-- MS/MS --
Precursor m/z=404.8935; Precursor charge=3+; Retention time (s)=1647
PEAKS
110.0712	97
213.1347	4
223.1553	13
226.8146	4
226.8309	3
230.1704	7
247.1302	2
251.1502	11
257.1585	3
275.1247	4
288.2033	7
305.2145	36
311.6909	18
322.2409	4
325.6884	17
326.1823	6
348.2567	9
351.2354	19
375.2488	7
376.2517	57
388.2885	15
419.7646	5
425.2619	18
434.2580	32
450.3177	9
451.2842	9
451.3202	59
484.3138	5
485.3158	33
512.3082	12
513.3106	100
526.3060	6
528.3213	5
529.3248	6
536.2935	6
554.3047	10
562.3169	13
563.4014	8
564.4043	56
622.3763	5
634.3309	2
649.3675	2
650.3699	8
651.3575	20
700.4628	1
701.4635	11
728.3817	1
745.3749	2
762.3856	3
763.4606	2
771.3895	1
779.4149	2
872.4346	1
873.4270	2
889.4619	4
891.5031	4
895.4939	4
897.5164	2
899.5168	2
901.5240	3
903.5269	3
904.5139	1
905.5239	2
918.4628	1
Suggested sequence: (+304.21)-EQPEHLR
Probability: 99%
Theoretical neutral mass: 1211.6583 Da
Explained intensity: 31%
Cleavages seen: 5 of 6
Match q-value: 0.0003
Matched peaks: imm H = 110.0712 | intact tag = 305.2145 | b(1) = 434.2580 | y(5) = 651.3575 | y(3) = 425.2619 | b(2) = 562.3169 | y(4) = 554.3047 | y(2) = 288.2033 | y(4)-H2O = 536.2935 | y(5)²⁺ = 326.1823 | y(3)²⁺ = 213.1347 | y(6)-NH3 = 762.3856 | y(5)-NH3 = 634.3309 | y(6) = 779.4149 | b(4)-NH3 = 771.3895

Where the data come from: Digestion of the proteins employed trypsin. Note that the instrument was Orbitrap Fusion Lumos.